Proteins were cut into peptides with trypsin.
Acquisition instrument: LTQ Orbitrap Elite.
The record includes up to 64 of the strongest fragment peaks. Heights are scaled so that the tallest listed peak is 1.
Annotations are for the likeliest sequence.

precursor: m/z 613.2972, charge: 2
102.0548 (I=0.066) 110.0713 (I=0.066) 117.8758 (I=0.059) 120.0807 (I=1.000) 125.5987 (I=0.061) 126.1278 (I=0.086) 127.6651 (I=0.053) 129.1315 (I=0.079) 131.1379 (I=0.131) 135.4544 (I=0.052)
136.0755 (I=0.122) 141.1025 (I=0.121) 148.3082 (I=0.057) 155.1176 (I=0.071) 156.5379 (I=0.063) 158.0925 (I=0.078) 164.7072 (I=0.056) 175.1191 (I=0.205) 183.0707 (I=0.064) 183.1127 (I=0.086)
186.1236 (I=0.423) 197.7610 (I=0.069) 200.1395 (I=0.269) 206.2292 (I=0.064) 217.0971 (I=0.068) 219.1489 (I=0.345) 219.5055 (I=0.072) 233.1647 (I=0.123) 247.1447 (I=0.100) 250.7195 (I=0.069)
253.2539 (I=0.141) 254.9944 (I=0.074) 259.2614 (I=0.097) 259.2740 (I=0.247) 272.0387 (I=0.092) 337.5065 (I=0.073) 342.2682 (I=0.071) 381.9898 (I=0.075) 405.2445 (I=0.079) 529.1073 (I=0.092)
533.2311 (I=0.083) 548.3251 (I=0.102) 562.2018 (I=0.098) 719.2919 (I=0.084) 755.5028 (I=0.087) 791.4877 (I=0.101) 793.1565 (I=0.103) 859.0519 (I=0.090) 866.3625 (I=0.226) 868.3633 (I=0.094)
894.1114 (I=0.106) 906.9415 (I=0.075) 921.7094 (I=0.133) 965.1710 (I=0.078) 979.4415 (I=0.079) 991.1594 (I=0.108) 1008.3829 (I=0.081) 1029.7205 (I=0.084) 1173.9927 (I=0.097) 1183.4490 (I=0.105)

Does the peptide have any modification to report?
No modification to report.

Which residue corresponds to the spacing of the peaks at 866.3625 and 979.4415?
The separation is 113.0790, consistent with leucine or isoleucine (L/I) at residue mass 113.0841.

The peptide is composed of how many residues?
Residues: 10.

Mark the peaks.
175.1191 y1 +R, 533.2311 y4 +NED, 719.2919 y6 +AD, 866.3625 y7 +F, 979.4415 y8 +L, 247.1447 b2 +VF, 158.0925 y1-NH3, 219.1489 a2, 102.0548 imm(E), 120.0807 imm(F)

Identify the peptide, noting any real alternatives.
  VFLFADNEDR, 0.98

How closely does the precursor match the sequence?
The error is +1.9 ppm, given a calculated m/z of 613.2960.

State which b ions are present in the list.
b2.